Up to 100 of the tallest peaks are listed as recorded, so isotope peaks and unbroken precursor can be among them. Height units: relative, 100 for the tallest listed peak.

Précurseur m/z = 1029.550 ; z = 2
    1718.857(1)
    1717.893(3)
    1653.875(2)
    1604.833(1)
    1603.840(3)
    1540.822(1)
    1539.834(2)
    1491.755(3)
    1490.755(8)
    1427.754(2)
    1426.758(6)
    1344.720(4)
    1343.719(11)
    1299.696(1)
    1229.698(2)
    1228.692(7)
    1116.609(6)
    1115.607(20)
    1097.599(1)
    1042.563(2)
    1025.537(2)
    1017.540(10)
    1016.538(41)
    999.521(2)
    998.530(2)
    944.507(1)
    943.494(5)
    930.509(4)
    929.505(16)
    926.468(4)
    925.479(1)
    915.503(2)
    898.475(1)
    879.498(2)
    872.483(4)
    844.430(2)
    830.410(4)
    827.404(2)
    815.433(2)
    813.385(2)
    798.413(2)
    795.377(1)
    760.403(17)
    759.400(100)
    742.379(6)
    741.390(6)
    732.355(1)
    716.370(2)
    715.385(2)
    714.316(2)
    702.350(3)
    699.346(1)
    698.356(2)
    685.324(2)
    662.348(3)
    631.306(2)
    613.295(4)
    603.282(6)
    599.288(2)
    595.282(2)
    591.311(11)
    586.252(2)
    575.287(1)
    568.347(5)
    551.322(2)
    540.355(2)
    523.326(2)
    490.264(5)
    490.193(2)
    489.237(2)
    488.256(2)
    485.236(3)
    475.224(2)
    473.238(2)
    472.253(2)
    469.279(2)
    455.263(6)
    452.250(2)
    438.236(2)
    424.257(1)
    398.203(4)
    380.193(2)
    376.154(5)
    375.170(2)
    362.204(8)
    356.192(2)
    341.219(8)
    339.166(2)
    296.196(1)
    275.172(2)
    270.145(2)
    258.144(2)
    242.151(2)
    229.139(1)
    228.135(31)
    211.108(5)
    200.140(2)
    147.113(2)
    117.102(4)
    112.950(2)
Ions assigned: 147.113 y1, 200.140 a2, 211.108 b2-NH3, 228.135 b2, 229.139 b2 isotope, 242.151 internal QL, 258.144 y2-NH3, 270.145 internal PAT, 275.172 y2, 341.219 b3, 356.192 internal QLN, 362.204 y3, 375.170 internal NLM[Oxidation], 376.154 internal LM[Oxidation]D, 398.203 internal PATQ, 438.236 b4-NH3, 455.263 b4, 469.279 internal QLNL, 472.253 y4-H2O, 473.238 y4-NH3, 475.224 internal M[Oxidation]DLV, 485.236 internal PATQS, 488.256 internal LNLM[Oxidation], 489.237 internal LM[Oxidation]DL, 490.264 y4, 540.355 a5, 551.322 b5-NH3, 568.347 b5, 591.311 y5, 613.295 internal PATQSQ, 662.348 y6, 698.356 b6-NH3, 715.385 b6, 741.390 y7-H2O, 742.379 y7-NH3, 759.400 y7, 760.403 y7 isotope, 813.385 b7-NH3, 830.410 b7, 872.483 y8, 879.498 b8-CH4SO, 915.503 a8, 925.479 b8-H2O, 926.468 b8-NH3, 929.505 y9, 930.509 y9 isotope, 943.494 b8, 998.530 y10-H2O, 999.521 y10-NH3, 1016.538 y10, 1017.540 y10 isotope, 1025.537 b9-NH3, 1042.563 b9, 1097.599 y11-H2O, 1115.607 y11, 1116.609 y11 isotope, 1228.692 y12, 1229.698 y12 isotope, 1299.696 b12, 1343.719 y13, 1344.720 y13 isotope, 1426.758 y14-CH4SO, 1427.754 y14-CH4SO isotope, 1490.755 y14, 1491.755 y14 isotope, 1539.834 y15-CH4SO, 1603.840 y15, 1604.833 y15 isotope, 1653.875 y16-CH4SO, 1717.893 y16
Sequence: VQLNLM[Oxidation]DLVSGIPATQSQK (0.99)
Elemental formula: C88H152N24O30S | Calculated monoisotopic mass: 2057.0827 Da | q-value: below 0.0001 | Protein match: Laminin subunit beta-3 (LAMB3, Q13751) | Stretches of unproven order: V1-Q2

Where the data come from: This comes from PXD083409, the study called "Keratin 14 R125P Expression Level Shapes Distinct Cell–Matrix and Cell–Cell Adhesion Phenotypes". The sample derives from Homo sapiens. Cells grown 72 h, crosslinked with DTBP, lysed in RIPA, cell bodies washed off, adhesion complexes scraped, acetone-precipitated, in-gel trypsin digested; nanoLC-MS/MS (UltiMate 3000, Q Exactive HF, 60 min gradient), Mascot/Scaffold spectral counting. Conditions of this sample: material: integrin adhesion complexes from keratinocytes; time: 72 h culture; extract: DTBP-crosslinked integrin adhesion complex isolation, in-gel trypsin digestion. Enzymatic digestion was performed using trypsin. MS used: Q Exactive HF.